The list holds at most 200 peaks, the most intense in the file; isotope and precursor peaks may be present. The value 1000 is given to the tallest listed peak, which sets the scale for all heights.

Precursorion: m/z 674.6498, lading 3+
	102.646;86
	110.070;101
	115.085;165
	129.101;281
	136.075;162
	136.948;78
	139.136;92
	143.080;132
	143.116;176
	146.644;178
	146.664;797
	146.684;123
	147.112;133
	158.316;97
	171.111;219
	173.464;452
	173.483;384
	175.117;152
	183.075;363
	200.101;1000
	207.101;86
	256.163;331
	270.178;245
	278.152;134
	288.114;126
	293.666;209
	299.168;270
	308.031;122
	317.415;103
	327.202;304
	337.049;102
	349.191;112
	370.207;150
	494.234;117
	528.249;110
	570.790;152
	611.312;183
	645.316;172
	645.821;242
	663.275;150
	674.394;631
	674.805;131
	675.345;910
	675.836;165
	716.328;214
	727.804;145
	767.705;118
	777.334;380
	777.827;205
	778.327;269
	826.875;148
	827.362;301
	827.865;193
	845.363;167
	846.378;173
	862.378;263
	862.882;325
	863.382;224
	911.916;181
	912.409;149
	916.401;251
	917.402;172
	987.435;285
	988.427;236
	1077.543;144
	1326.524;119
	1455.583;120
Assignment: AQVAVVEGDDEKSSEEAMK
Assignment confidence: 99%
Molecular formula: C82H136N22O35S
Calculated mass: 2020.9259 Da
Precursor error: +0.8 ppm
Matched intensity: 31%
Cleavages seen: 9 of 18
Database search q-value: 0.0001
Order taken from the database: A1-Q2, G8-E16
Fragment assignments: y1 at 147.11, y2 at 278.15, y3 at 349.19, y12 2+ at 663.28, y13 2+ at 727.80, y14 2+ at 777.33, y15 2+ at 826.88, y16 2+ at 862.38, y17 2+ at 911.92, b2 at 200.10, b3 at 299.17, b4 at 370.21, y1-H2O at 129.10, b2-NH3 at 183.08, internal VAV at 270.18, y16 2+ isotope at 862.88, y16 2+ 2nd isotope at 863.38, y17 2+ isotope at 912.41

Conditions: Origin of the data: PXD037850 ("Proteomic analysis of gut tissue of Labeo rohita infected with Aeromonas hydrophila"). Species sampled: Labeo rohita. Experimental condition: material: intestine tissue; treatment: vehicle (PBS injection); time: 48 hours post infection. Digestion enzyme: trypsin. MS/MS on Orbitrap Fusion, fragmentation by HCD.